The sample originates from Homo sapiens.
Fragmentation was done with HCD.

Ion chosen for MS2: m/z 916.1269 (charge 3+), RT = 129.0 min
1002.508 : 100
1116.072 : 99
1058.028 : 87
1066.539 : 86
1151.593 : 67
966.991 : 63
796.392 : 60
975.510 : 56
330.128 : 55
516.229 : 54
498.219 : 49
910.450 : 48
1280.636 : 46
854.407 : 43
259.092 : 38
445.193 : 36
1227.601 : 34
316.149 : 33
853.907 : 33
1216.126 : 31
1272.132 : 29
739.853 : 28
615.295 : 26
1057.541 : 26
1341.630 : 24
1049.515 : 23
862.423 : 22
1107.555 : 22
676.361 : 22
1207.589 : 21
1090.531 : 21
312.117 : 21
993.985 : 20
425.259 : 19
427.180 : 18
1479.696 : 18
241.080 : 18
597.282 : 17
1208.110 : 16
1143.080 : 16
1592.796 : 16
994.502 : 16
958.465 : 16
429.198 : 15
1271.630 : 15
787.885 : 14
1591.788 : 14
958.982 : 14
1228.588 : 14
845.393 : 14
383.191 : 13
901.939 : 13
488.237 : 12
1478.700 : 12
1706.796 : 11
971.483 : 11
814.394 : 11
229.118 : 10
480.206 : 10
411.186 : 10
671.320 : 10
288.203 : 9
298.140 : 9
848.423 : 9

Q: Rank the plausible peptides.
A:
1) SVEEAVQALIDLHNHDLGENHHLR, firm

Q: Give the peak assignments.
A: [(229.12, "internal-VE"), (241.08, "internal-EE-H2O"), (259.09, "internal-EE"), (288.20, "y2"), (298.14, "b3-H2O"), (312.12, "internal-EEA-H2O"), (316.15, "b3"), (330.13, "internal-EEA"), (425.26, "y3"), (427.18, "b4-H2O"), (429.20, "internal-VEEA"), (445.19, "b4"), (488.24, "a5"), (498.22, "b5-H2O"), (516.23, "b5"), (597.28, "b6-H2O"), (615.30, "b6"), (671.32, "y11 2+"), (676.36, "y5"), (739.85, "y12 2+"), (787.89, "y13-NH3 2+"), (796.39, "y13 2+"), (814.39, "b8"), (845.39, "y7-NH3"), (853.91, "y14 2+"), (854.41, "y14 2+ isotope"), (862.42, "y7"), (901.94, "y15-NH3 2+"), (910.45, "y15 2+"), (958.47, "y16-NH3 2+"), (966.99, "y16 2+"), (971.48, "b18 2+"), (975.51, "y8"), (993.99, "y17-NH3 2+"), (1002.51, "y17 2+"), (1057.54, "y18-H2O 2+"), (1058.03, "y18-NH3 2+"), (1066.54, "y18 2+"), (1090.53, "y9"), (1107.56, "y19-NH3 2+"), (1116.07, "y19 2+"), (1143.08, "y20-NH3 2+"), (1151.59, "y20 2+"), (1207.59, "y21-NH3 2+"), (1216.13, "y21 2+"), (1227.60, "y10"), (1271.63, "y22-H2O 2+"), (1272.13, "y22-NH3 2+"), (1280.64, "y22 2+"), (1341.63, "y11"), (1478.70, "y12"), (1479.70, "y12 isotope"), (1591.79, "y13"), (1592.80, "y13 isotope"), (1706.80, "y14")]

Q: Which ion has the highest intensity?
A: The m/z 1002.508 peak is y17 2+, meaning the last 17 residues (ALIDLHNHDLGENHHLR), charge 2+.